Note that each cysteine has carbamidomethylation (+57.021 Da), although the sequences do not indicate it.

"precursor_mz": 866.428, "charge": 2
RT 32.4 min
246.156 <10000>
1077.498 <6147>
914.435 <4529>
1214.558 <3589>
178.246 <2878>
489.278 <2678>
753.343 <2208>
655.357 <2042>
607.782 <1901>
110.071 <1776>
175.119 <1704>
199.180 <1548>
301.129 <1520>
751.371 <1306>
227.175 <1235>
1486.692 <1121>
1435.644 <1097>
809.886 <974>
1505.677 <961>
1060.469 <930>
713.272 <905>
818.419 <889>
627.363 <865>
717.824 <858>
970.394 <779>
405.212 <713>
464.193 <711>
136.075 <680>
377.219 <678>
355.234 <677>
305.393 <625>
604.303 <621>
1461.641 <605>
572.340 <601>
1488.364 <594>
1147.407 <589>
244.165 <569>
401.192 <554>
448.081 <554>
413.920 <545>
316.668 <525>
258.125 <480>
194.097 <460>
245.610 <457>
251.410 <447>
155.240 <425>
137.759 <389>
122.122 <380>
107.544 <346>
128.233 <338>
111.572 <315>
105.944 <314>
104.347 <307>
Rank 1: LLAGYHYYFDKDAR
Posterior probability: 99%
Mods: none
Theoretical neutral mass: 1730.8417 Da
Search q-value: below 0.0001
Labelled peaks:
110.071  imm. H
136.075  imm. Y
175.119  y1
199.180  a2
227.175  b2
246.156  y2
301.129  int(YH)
355.234  b4
405.212  int(LAGY)
464.193  int(YHY)
489.278  y4
604.303  y5
607.782  y9²⁺
627.363  a6
655.357  b6
717.824  y11²⁺
751.371  y6
753.343  y12²⁺
809.886  y13²⁺
818.419  b7
914.435  y7
1060.469  y8-NH3
1077.498  y8
1214.558  y9
1486.692  b12
1505.677  y12

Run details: Sample organism: Prevotella intermedia ATCC 25611 = DSM 20706. Conditions of this sample: strain: ATCC 25611. Digestion was done with trypsin. The instrument was Orbitrap Fusion Lumos.